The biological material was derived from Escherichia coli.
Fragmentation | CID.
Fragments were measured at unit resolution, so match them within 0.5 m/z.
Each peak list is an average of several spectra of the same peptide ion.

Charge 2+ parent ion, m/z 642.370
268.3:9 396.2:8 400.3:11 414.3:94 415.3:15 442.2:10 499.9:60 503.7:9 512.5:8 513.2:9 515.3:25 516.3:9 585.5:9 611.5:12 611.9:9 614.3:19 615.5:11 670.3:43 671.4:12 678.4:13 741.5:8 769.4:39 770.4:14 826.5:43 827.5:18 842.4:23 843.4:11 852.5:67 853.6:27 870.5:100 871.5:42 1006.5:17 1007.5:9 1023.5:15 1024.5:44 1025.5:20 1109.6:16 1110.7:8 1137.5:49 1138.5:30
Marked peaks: 396.2 is y4-H2O; 414.3 is y4; 415.3 is y4 M+1; 442.2 is b4; 499.9 is y9^2; 513.2 is a5 or b10^2; 515.3 is y5; 516.3 is y5 M+1; 614.3 is y6; 670.3 is b6; 671.4 is b6 M+1; 741.5 is a7; 769.4 is b7; 770.4 is b7 M+1; 842.4 is y8; 843.4 is y8 M+1; 852.5 is b8-H2O; 853.6 is b8-H2O M+1; 870.5 is b8; 871.5 is b8 M+1; 1006.5 is b10-H2O; 1024.5 is b10; 1025.5 is b10 M+1; 1109.6 is a11; 1137.5 is b11; 1138.5 is b11 M+1
Hits:
1. LGDRVEVTPGLK, 99%
Mods: none
Formula: C56H98N16O18
Calculated mass: 1282.7245 Da
Explained intensity: 82%
Bonds covered: 7 of 11
Protein's organism: Escherichia coli
Stretches of unproven order: L1-D3, V5-E6, P9-G10